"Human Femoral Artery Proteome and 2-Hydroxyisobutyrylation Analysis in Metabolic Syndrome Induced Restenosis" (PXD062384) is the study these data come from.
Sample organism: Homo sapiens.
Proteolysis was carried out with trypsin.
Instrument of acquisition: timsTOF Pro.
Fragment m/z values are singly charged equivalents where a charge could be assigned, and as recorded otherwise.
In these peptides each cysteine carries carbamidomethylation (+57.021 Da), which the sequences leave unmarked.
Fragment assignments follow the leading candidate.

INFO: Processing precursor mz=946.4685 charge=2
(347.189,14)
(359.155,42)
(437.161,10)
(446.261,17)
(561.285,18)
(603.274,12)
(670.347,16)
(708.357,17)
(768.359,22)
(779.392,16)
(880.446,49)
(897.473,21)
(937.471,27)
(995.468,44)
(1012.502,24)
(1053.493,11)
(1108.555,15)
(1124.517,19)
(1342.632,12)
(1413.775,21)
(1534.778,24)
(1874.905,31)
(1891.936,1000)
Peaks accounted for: 347.189 = y3, 446.261 = y4, 561.285 = y5, 708.357 = y6, 779.392 = y7, 880.446 = y8, 995.468 = y9, 1108.555 = y10, 359.155 = b3, 670.347 = b6, 897.473 = b8, 1012.502 = b9, 937.471 = p-H2O^2, 1891.936 = p
Peptide call: KDDPLTNLN(deam)TAFDVAEK (prob. 0.99)
Calculated monoisotopic mass: 1890.9211 Da; Error: +0.7 ppm; Explained intensity: 89%; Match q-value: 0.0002; Precursor neutral mass: 1890.922 Da; Residues whose order the peaks leave open: K1-D3, P4-T6, A15-K17